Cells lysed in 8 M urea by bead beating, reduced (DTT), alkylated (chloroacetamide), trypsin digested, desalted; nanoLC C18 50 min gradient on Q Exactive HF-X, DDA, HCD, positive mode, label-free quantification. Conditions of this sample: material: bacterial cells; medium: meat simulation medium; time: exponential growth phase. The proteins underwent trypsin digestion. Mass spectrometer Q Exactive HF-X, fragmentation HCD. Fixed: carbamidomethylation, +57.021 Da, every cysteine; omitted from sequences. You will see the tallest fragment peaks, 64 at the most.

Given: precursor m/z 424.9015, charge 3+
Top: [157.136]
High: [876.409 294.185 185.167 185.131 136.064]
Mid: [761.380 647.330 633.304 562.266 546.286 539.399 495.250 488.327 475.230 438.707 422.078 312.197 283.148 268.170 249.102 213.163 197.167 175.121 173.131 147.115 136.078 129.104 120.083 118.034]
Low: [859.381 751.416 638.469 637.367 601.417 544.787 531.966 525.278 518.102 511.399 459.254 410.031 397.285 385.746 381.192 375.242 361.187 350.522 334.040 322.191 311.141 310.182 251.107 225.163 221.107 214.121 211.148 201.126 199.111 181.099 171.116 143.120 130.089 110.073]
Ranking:
- AIVIDNTSHFR (confidence 99%)
Modified residues: none
Formula: C56H89N17O17
Bond coverage: 9 of 10
Protein: Aspartate-semialdehyde dehydrogenase (asd, A0A1D2LWF2)
Protein positions: 91-101
Protein's organism: Brochothrix thermosphacta
Measured neutral mass: 1271.683 Da
Peptide ends: one end was not made by the enzyme
Residues the ladder does not order: A1-I2
Fragment matches: 175.121 is y1, 322.191 is y2, 459.254 is y3, 546.286 is y4, 647.330 is y5, 761.380 is y6, 381.192 is y6++, 876.409 is y7, 438.707 is y7++, 495.250 is y8++, 544.787 is y9++, 185.131 is b2, 397.285 is b4, 859.381 is y7-NH3, 157.136 is a2, 110.073 is Imm-H, 120.083 is Imm-F